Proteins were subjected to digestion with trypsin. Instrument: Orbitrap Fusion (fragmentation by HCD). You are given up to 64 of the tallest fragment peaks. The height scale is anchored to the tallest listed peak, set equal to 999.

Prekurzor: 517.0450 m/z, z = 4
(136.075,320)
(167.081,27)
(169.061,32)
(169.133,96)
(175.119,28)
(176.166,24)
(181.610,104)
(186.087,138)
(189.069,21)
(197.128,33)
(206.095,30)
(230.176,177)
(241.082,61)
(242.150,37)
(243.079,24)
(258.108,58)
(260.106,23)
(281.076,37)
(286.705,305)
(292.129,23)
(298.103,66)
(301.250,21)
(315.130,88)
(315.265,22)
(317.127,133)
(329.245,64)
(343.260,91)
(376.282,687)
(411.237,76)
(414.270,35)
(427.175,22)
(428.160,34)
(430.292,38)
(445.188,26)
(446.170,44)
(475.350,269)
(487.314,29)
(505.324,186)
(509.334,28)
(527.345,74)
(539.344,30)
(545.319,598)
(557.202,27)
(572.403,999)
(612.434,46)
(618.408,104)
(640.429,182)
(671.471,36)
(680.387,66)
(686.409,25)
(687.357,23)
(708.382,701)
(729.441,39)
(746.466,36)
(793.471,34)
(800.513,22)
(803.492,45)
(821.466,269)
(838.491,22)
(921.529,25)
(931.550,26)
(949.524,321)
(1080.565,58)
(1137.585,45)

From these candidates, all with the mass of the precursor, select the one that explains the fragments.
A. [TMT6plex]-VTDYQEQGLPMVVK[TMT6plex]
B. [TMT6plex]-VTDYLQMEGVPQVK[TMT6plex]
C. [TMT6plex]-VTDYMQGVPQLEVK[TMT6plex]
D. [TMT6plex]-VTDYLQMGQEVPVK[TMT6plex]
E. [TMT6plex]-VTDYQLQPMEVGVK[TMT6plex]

Option D: [TMT6plex]-VTDYLQMGQEVPVK[TMT6plex].

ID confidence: 0.99
Ions assigned: immonium Y = 136.075, internal-VP-CO = 169.133, internal-GQ = 186.087, internal-MG = 189.069, internal-VP = 197.128, internal-LQ = 242.150, internal-QE = 258.108, y3(2+) = 286.705, a1 = 301.250, b1 = 329.245, y1 = 376.282, b2 = 430.292, internal-QMGQ = 445.188, y2 = 475.350, b3 = 545.319, y3 = 572.403, y4 = 671.471, a4 = 680.387, b4 = 708.382, a5 = 793.471, y5 = 800.513, b5 = 821.466, a6 = 921.529, b6 = 949.524, b7 = 1080.565, b8 = 1137.585